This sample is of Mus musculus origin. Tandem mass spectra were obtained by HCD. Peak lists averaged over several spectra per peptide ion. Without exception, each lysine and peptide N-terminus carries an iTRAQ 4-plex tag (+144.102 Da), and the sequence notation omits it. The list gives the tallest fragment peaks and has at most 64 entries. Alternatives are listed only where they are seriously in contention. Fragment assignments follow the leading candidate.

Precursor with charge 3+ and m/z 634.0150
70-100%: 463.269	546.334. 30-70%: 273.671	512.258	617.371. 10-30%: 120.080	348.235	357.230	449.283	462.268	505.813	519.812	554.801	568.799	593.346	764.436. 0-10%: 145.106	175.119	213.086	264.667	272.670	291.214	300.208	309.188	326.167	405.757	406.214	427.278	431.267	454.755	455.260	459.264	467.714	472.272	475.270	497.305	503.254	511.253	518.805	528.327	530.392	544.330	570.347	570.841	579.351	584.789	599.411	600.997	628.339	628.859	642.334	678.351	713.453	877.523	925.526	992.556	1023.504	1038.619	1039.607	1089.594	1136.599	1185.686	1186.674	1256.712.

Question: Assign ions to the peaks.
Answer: y1 +K (291.214) | y2 +G (348.235) | y3 +T (449.283) | y4 +P (546.334) | y4++ (273.671) | y5 +A (617.371) | y5++ (309.188) | y6 +F (764.436) | y7 +I (877.523) | y8 +D (992.556) | y9 +P (1089.594) | b2 +KL (530.392) | b4++ +S[Phospho]N (406.214) | b6 +PD (1023.504) | b6++ (512.258) | b7 +I (1136.599) | b7++ (568.799) | b8++ +F (642.334) | y3-H2O (431.267) | y4-H2O (528.327) | y4-H2O++ (264.667) | b3-H3PO4 (599.411) | b3-H3PO4++ (300.208) | b4-H3PO4 (713.453) | b4-H3PO4++ (357.230) | b5-H3PO4++ (405.757) | b6-H3PO4 (925.526) | b6-H3PO4++ (463.269) | b6-H2O++ (503.254) | b7-H3PO4 (1038.619) | b7-H3PO4++ (519.812) | b8-H3PO4 (1185.686) | b8-H3PO4++ (593.346) | b9-H3PO4 (1256.712) | b9-H3PO4++ (628.859) | precursor-NH3+++ (628.339) | int. PD (213.086) | int. PDI (326.167) | F immonium (120.080) | cleaved tag (145.106) | b7-H3PO4 13C (1039.607) | b8-H3PO4 13C (1186.674)

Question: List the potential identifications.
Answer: KLS[Phospho]NPDIFAPTGK
Match confidence: confident

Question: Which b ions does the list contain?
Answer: b2, b4, b6, b7 and b8.